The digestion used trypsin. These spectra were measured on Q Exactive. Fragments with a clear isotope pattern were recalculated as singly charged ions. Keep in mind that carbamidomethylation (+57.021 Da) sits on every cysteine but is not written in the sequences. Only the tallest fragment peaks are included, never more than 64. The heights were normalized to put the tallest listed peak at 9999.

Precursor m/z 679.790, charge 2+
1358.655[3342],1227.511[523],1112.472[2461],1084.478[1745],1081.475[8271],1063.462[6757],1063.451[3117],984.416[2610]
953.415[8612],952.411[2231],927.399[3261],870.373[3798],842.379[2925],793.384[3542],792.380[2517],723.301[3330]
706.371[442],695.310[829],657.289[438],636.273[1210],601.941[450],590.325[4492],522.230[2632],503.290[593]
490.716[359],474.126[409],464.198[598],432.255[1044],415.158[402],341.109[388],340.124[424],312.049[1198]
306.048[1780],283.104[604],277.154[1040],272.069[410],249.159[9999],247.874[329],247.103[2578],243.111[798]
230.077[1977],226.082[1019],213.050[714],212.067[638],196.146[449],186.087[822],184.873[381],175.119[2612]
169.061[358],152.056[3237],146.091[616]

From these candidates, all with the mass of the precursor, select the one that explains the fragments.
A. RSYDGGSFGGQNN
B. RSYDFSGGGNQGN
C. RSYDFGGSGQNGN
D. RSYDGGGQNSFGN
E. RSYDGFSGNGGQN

RSYDGGSFGGQNN, listed as A. Matching b and y ions: 9 for A, 4 for B, 4 for C, 3 for D and 3 for E.

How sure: 99%
Peaks accounted for:
* 230.077 = y2-NH3
* 247.103 = y2
* 415.158 = y4-NH3
* 464.198 = b9^2
* 522.230 = b4
* 636.273 = b6
* 695.310 = a7
* 723.301 = b7
* 842.379 = a8
* 870.373 = b8
* 927.399 = b9
* 984.416 = b10
* 1084.478 = a11
* 1112.472 = b11